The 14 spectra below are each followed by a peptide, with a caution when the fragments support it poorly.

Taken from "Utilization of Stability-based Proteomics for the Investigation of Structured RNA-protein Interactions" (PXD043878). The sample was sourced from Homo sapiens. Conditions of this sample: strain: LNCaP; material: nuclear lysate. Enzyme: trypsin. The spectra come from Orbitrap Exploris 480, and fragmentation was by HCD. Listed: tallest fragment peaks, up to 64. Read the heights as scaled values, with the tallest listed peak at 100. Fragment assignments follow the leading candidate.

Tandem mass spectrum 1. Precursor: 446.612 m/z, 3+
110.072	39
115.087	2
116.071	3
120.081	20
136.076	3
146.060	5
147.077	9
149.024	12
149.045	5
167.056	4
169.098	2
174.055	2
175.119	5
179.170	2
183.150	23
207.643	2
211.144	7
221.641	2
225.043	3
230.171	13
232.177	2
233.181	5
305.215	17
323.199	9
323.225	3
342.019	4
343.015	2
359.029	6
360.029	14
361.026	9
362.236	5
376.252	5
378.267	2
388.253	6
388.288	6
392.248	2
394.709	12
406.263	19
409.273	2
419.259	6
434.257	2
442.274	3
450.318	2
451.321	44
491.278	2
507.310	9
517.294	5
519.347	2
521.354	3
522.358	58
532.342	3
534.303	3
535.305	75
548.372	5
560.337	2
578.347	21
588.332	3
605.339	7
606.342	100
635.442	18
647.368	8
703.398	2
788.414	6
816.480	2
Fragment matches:
y1 +K[+304.2071]	451.321
y2 +A	522.358
y3 +L	635.442
b1 +[+304.2071]-T	406.263
b2 +E	535.305
b3 +A	606.342
b4 +P	703.398
b5 +L	816.480
b2-H2O	517.294
b3-H2O	588.332
a1	378.267
a2	507.310
a3	578.347
AP internal	169.098
PL-CO internal	183.150
PL internal	211.144
cleaved tag	305.215
Candidate sequences:
1. [+304.2071]-TEAPLAK[+304.2071] (confidence 99%)
Molecular formula: C48[13C]14H106N10[15N]4O17; Share of listed intensity explained: 59%; Protein match: Microtubule-associated protein 4 (MAP4, P27816); Location: 554-560

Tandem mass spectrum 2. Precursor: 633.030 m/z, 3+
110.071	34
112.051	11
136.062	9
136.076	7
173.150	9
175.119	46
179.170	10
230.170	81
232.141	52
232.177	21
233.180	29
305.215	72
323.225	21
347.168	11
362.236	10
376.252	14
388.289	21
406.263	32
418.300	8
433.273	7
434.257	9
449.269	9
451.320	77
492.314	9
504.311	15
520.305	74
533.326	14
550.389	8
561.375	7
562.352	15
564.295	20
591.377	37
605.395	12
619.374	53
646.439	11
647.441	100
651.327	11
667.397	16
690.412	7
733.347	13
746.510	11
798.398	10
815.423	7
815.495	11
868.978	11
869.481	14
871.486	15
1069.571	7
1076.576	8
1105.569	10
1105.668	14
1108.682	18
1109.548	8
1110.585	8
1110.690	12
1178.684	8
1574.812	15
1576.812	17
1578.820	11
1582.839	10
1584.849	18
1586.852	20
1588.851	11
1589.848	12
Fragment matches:
y1 +K[+304.2071]	451.320
y3 +SE	667.397
b1 +[+304.2071]-G	362.236
b2 +S	449.269
b3 +D	564.295
b4 +S	651.327
b5 +F	798.398
y2-H2O	562.352
cleaved tag	305.215
Candidate sequences:
1. [+304.2071]-GSDSFK[+304.2071]SEK[+304.2071] (confidence 90%)
Molecular formula: C65[13C]21H140N14[15N]6O26; Share of listed intensity explained: 18%; Protein match: THO complex subunit 2 (THOC2, Q8NI27); Location: 1541-1549

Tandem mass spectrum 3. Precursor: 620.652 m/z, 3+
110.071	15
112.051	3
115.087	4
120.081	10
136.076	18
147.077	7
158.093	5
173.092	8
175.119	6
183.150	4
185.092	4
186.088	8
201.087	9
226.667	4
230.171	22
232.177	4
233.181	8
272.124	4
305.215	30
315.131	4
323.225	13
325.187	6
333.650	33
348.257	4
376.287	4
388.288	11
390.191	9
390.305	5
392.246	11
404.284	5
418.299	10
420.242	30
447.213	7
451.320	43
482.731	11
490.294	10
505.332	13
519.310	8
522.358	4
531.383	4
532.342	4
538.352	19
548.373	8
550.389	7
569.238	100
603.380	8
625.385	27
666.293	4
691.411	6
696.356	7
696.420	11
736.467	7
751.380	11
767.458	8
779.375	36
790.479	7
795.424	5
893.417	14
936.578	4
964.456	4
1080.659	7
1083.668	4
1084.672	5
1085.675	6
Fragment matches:
y1 +K[+304.2071]	451.320
y2 +S	538.352
y3 +S	625.385
y4 +A	696.420
y5 +A	767.458
b1 +[+304.2071]-D	420.242
b2 +C[+45.9877]	569.238
b3 +P	666.293
b4 +L	779.375
b5 +N	893.417
b6 +A	964.456
a1	392.246
a4	751.380
NA-CO internal	158.093
AE-CO internal	173.092
NA internal	186.088
AE internal	201.087
AEA internal	272.124
NAE internal	315.131
PLN internal	325.187
cleaved tag	305.215
Candidate sequences:
1. [+304.2071]-DC[+45.9877]PLNAEAASSK[+304.2071] (confidence 99%)
Molecular formula: C65[13C]14H132N16[15N]4O26S2; Share of listed intensity explained: 53%; Protein match: AP-1 complex subunit beta-1 (AP1B1, Q10567); Location: 865-876

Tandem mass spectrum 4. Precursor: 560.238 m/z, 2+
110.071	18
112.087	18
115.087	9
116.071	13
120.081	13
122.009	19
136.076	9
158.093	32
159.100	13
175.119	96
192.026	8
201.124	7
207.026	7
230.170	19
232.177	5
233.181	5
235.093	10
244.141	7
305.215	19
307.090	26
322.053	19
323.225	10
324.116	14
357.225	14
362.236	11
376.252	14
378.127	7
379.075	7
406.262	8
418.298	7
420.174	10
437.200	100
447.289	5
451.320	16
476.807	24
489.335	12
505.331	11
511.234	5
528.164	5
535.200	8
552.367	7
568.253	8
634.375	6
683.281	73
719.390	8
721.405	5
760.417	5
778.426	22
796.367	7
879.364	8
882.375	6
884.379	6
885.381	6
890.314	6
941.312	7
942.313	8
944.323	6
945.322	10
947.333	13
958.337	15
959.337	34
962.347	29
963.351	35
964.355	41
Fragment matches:
y1 +R	175.119
y2 +C[+45.9877]	324.116
y3 +L	437.200
b1 +[+304.2071]-G	362.236
b2 +C[+45.9877]	511.234
b3 +G	568.253
b4 +D	683.281
b5 +L	796.367
y1-NH3	158.093
y2-NH3	307.090
y3-NH3	420.174
y4-NH3	535.200
C[+45.9877]GD internal	322.053
Imm-R-NH3	112.087
cleaved tag	305.215
Candidate sequences:
1. [+304.2071]-GC[+45.9877]GDLC[+45.9877]R (confidence 99%)
Molecular formula: C36[13C]7H75N11[15N]2O13S4; Share of listed intensity explained: 43%; Protein match: Ribonuclease inhibitor (RNH1, P13489); Location: 272-278

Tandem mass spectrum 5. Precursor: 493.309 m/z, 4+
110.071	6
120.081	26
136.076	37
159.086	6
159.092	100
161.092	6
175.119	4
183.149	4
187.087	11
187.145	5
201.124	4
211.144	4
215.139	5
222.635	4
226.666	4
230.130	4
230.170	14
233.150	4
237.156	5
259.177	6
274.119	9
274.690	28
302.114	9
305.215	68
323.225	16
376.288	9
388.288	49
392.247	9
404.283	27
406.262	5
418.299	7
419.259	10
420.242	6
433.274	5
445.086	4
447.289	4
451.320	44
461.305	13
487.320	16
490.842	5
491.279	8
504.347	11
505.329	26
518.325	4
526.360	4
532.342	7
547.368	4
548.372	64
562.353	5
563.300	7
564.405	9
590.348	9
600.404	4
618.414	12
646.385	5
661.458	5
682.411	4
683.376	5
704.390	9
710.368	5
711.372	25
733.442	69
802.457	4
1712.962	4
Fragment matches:
y1 +K[+304.2071]	451.320
y2 +P	548.372
y2 2+	274.690
y3 2+ +K[+304.2071]	490.842
y4 2+ +A	526.360
b1 +[+304.2071]-V	404.283
b2 +T	505.329
b3 +L	618.414
b4 +D	733.442
b2-H2O	487.320
b3-H2O	600.404
a1	376.288
TL-CO internal	187.145
TL internal	215.139
DW-CO internal	274.119
DW internal	302.114
AK[+304.2071] internal	504.347
Imm-W	159.092
cleaved tag	305.215
Candidate sequences:
1. [+304.2071]-VTLDWAK[+304.2071]PK[+304.2071] (confidence 99%)
Molecular formula: C74[13C]21H155N15[15N]6O22; Share of listed intensity explained: 56%; Protein match: Nucleolin (NCL, P19338); Location: 640-648

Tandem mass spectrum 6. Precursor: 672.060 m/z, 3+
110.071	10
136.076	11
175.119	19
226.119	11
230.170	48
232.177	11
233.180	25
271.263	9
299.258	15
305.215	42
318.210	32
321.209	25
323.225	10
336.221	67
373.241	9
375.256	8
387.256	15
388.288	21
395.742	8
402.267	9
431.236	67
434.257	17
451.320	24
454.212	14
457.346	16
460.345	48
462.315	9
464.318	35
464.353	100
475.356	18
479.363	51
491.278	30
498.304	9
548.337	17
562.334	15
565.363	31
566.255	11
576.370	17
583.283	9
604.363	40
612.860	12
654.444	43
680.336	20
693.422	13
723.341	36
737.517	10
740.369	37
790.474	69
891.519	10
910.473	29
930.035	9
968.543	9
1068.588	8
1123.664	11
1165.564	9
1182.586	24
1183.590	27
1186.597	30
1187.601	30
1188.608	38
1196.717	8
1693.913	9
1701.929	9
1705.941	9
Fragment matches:
y1 +K[+304.2071]	451.320
y4 +RHM[+15.9949]	891.519
b1 +[+304.2071]-K[+304.2071]	737.517
b3 2+ +EE	498.304
b4 +Q	1123.664
b4 2+	562.334
Imm-H	110.071
cleaved tag	305.215
Candidate sequences:
1. [+304.2071]-K[+304.2071]EEQRHM[+15.9949]K[+304.2071] (confidence 90%)
Molecular formula: C68[13C]21H151N19[15N]6O24S; Share of listed intensity explained: 9%; Protein match: Structural maintenance of chromosomes protein 1A (SMC1A, Q14683); Location: 854-861

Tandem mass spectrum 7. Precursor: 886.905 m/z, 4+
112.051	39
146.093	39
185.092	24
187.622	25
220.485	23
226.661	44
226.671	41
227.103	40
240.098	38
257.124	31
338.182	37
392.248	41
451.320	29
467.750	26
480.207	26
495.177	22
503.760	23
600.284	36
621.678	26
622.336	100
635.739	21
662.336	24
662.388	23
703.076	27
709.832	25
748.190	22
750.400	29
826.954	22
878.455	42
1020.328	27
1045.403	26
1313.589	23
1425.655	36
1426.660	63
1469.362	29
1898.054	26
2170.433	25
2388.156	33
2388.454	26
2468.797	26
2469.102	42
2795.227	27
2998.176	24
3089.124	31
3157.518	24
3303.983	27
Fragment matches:
y2 +YR	338.182
y10	1425.655
y23	2795.227
b1 +[+304.2071]-S	392.248
b3 +TE	622.336
b4 +Q	750.400
b5 +Q	878.455
y10 13C	1426.660
Candidate sequences:
1. [+304.2071]-STEQQQAAPEPDPSTM[+15.9949]TPQEQQQYWYR (confidence 60%)
2. something unlisted (confidence 40%)

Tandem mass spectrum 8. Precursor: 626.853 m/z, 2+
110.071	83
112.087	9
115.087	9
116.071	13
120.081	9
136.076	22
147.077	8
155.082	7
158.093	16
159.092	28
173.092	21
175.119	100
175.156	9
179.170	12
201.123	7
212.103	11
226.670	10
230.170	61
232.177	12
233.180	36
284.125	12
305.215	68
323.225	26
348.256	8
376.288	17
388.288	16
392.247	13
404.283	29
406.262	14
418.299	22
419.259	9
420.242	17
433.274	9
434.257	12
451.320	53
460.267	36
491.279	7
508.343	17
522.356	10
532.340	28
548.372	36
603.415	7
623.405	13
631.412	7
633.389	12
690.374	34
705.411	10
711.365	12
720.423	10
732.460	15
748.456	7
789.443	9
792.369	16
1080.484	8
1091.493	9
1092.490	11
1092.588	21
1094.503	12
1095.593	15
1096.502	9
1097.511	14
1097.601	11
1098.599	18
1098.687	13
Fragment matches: -
Candidate sequences: no confident match

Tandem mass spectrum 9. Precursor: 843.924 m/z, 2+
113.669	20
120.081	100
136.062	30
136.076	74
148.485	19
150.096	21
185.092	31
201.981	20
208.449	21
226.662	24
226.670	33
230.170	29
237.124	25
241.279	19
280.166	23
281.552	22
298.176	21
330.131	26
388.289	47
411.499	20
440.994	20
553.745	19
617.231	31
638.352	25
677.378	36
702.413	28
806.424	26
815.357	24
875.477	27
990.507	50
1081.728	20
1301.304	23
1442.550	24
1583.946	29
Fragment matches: -
Candidate sequences: no peptide assigned

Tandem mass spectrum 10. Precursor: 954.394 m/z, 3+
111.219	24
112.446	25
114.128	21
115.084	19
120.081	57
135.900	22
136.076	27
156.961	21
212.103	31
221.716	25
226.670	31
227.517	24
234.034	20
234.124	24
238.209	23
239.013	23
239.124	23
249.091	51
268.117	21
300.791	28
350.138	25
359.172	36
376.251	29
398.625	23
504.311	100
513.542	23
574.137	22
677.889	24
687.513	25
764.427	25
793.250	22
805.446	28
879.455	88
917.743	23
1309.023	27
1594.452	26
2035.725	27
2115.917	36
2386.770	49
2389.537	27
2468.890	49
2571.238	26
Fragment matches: -
Candidate sequences: unknown

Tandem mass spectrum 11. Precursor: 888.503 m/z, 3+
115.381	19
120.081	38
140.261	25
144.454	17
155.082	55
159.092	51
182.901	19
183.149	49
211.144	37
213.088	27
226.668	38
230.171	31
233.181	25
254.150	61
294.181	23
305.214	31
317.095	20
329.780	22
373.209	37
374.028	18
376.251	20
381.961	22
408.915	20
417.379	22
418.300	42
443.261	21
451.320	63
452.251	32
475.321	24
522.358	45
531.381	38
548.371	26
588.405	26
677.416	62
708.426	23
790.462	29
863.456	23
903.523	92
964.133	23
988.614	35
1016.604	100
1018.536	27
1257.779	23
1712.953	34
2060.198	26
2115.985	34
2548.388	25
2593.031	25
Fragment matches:
y1 +K[+304.2071]	451.320
y2 +A	522.358
y4 +DA	708.426
b1 +[+304.2071]-I	418.300
b2 +L	531.381
b6	903.523
b7 +L	1016.604
a7	988.614
ITSA internal	373.209
cleaved tag	305.214
Candidate sequences:
1. [+304.2071]-ILNNSGLPITSAIDLEDAAK[+304.2071] (confidence 90%)
Molecular formula: C105[13C]14H201N25[15N]4O38; Share of listed intensity explained: 31%; Protein match: Succinate--CoA ligase [GDP-forming] subunit beta, mitochondrial (SUCLG2, Q96I99); Location: 404-423

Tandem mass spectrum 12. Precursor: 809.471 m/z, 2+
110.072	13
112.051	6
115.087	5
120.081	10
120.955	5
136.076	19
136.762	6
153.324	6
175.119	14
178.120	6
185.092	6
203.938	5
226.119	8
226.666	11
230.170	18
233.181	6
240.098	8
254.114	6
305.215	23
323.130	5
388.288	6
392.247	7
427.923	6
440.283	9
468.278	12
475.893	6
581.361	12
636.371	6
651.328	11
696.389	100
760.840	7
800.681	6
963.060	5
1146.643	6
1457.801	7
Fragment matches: -
Candidate sequences: unknown

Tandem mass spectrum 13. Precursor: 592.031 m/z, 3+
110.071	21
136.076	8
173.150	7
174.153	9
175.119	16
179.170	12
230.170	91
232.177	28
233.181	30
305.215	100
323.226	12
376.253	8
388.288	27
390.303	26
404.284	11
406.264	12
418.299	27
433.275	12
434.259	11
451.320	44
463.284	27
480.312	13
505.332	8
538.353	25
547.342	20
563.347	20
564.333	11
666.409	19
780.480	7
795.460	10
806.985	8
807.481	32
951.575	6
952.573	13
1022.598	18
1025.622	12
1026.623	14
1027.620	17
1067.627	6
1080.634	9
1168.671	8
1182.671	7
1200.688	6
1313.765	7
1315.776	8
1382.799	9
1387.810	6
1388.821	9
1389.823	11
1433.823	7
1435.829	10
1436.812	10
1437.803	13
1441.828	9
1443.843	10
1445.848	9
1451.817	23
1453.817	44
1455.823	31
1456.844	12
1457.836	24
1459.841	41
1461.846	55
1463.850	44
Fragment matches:
y1 +K[+304.2071]	451.320
y2 +S	538.353
y3 +Q	666.409
y4 +E	795.460
b1 +[+304.2071]-I	418.299
b2 +E	547.342
a1	390.303
cleaved tag	305.215
Candidate sequences:
1. [+304.2071]-IEK[+304.2071]EQSK[+304.2071] (confidence 90%)
Molecular formula: C60[13C]21H139N13[15N]6O23; Share of listed intensity explained: 22%

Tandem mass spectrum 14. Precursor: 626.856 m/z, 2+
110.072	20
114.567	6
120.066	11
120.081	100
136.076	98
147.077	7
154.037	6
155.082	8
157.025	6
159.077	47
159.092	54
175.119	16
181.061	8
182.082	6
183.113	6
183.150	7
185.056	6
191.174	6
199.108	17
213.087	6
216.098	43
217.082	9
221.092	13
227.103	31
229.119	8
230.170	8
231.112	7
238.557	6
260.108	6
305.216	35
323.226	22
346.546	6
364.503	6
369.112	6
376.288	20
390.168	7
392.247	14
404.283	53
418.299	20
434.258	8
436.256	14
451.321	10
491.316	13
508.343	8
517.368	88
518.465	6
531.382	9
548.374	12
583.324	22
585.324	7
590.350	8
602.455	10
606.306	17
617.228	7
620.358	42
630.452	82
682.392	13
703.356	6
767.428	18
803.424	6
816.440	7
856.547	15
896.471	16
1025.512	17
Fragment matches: -
Candidate sequences: unknown